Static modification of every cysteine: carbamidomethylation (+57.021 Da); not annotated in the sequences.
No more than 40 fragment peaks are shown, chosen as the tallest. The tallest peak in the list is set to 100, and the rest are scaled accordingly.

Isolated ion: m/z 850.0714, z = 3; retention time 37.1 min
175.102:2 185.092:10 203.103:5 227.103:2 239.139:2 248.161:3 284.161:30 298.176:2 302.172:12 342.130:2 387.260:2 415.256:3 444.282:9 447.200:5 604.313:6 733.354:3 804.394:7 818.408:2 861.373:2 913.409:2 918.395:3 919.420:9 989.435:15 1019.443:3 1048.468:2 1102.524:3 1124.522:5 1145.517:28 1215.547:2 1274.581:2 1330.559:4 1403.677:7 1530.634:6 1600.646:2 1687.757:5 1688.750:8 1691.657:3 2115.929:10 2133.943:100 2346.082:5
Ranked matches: {"TTVLPPDHPSTEGAPEDAECPVTK": "99%"}
Backbone bonds with an ion: 12 of 23
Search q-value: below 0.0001
From protein: Uncharacterized protein (SMACR_03617, A0A8S8ZZ68)
Position in protein: 100-123
Organism: Sordaria macrospora
Measured neutral mass: 2547.192 Da
Residues the ladder does not order: P5-H8, P9-A14, P21-V22, T23-K24
Annotation: y2 +TK at 248.161, y4 +PV at 444.282, y5 +C at 604.313, y6 +E at 733.354, y7 +A at 804.394, y8 +D at 919.420, y9 +E at 1048.468, y10 +P at 1145.517, y16 at 1687.757, y20 at 2133.943, y22 +VL at 2346.082, b2 +TT at 203.103, b3 +V at 302.172, b4 +L at 415.256, b14 at 1403.677, y20-H2O at 2115.929, b2-H2O at 185.092, b3-H2O at 284.161, a4 at 387.260, int(PE) at 227.103, int(PVT) at 298.176, int(PED) at 342.130, int(PPDH) at 447.200, y16 isotope at 1688.750

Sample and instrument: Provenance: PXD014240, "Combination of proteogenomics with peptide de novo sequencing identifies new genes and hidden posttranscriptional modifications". Sample origin: Sordaria macrospora. The enzyme used for digestion was trypsin.